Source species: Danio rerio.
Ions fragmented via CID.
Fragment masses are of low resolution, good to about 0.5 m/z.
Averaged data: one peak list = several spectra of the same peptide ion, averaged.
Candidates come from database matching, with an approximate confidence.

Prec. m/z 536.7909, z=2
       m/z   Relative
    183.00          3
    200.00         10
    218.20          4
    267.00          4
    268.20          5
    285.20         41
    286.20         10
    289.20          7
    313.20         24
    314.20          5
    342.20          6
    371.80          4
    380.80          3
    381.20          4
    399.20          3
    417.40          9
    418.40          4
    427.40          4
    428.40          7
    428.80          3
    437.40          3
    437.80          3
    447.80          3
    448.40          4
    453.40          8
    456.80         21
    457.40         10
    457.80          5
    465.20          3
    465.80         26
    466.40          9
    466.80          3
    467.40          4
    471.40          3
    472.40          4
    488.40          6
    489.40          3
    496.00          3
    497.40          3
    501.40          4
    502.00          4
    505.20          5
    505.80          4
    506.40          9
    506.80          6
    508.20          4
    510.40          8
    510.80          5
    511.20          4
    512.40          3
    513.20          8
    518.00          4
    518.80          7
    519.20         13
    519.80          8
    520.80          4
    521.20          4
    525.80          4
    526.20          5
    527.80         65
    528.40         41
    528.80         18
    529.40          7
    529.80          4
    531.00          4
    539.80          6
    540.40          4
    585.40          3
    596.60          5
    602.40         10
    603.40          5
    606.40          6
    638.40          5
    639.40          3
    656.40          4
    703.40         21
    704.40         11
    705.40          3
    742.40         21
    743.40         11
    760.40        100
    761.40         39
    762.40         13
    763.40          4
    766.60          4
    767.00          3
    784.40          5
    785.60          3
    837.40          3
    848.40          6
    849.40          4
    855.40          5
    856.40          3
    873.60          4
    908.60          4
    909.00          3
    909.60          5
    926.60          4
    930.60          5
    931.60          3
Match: AAGIGTNAQAAK (0.99)
Modifications: none | Formula: C44H77N15O16 | Monoisotopic mass: 1071.5673 Da | Cleavages seen: 8 of 11
Identified fragments: b3 at 200.00; y2 at 218.20; a4 at 285.20; y3 at 289.20; b4 at 313.20; a5 at 342.20; y4 at 417.40; y4 isotope at 418.40; y10-18(2+) at 456.80; y10(2+) at 465.80; p-18(2+) at 527.80; y6 at 602.40; y6 isotope at 603.40; b8-18 at 638.40; b8 at 656.40; y7 at 703.40; y7 isotope at 704.40; y8-18 at 742.40; y8 at 760.40; y8 isotope at 761.40; b9 at 784.40; b9 isotope at 785.60; b10-18 at 837.40; y10 at 930.60; y10 isotope at 931.60